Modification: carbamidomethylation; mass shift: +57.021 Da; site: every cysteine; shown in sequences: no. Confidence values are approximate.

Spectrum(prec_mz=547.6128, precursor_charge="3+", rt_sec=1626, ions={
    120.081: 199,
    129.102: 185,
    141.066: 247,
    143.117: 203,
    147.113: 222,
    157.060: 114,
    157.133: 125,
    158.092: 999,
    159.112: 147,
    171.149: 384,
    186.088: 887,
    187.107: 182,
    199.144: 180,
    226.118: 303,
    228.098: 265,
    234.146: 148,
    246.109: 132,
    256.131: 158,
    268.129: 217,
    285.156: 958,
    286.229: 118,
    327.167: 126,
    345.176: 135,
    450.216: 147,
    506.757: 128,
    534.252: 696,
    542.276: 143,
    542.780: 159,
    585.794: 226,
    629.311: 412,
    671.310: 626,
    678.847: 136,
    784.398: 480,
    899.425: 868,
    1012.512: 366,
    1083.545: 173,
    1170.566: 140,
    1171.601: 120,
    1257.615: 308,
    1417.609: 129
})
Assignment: NAVVSSAIDLHGENSK, 0.99
Precursor mass error: +0.0 ppm
Explained intensity: 85%
Bond coverage: 12 of 15
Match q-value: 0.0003
Measured neutral mass: 1639.817 Da
Order not shown by the fragments: N1-A2, G12-N14
Identified fragments: {"147.113": "y1", "234.146": "y2", "534.252": "y5", "671.310": "y6", "784.398": "y7", "899.425": "y8", "450.216": "y8++", "1012.512": "y9", "506.757": "y9++", "1083.545": "y10", "542.276": "y10++", "1170.566": "y11", "585.794": "y11++", "1257.615": "y12", "629.311": "y12++", "678.847": "y13++", "186.088": "b2", "285.156": "b3", "129.102": "y1-H2O", "268.129": "b3-NH3", "158.092": "a2", "159.112": "int(VS-CO)", "171.149": "int(VV-CO)", "187.107": "int(VS)", "199.144": "int(VV)", "228.098": "int(SSA-H2O)", "246.109": "int(SSA)", "345.176": "int(VSSA)", "542.780": "y10++ isotope"}

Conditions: Cleavage enzyme: trypsin. Spectra were acquired by HCD fragmentation; the instrument was Q Exactive HF.